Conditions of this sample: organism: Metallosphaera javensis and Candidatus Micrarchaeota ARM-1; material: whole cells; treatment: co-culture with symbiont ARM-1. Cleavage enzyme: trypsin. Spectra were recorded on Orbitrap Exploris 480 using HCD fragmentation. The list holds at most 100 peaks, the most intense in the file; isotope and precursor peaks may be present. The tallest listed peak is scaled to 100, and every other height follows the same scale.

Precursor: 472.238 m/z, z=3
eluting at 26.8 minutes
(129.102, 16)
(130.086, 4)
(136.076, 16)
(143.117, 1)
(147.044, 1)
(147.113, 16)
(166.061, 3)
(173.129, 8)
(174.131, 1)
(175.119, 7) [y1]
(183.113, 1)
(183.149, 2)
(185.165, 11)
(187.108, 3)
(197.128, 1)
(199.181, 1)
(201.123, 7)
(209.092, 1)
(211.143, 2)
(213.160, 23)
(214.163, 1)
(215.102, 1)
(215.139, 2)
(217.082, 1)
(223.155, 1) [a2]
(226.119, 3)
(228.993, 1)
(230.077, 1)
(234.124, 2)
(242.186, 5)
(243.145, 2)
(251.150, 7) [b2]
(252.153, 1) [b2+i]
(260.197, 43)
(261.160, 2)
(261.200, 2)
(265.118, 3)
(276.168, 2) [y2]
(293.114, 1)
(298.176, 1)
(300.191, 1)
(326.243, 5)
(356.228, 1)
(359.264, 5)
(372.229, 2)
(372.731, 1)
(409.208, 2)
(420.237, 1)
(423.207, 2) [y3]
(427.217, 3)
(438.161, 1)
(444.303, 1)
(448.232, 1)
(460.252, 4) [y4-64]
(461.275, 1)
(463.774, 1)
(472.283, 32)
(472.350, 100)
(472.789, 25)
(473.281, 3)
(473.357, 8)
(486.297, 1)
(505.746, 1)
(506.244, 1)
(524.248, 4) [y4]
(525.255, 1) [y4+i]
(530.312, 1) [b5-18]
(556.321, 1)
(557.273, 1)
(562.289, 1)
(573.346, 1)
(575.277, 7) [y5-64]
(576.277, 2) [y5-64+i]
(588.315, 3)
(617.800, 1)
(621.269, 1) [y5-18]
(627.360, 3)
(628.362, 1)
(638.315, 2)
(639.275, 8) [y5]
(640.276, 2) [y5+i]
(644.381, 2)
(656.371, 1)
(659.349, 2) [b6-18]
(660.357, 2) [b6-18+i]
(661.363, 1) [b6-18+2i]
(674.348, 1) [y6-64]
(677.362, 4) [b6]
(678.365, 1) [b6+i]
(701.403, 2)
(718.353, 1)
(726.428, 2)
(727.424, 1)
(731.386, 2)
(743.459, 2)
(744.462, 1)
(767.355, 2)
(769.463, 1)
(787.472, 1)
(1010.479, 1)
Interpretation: IHPLSEVDTM(ox)TR (confidence 0.90)
Elemental formula: C59H99N17O21S; Theoretical neutral mass: 1413.6922 Da; Explained intensity: 13%; Cleavages seen: 7 of 11; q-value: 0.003; Measured neutral mass: 1413.692 Da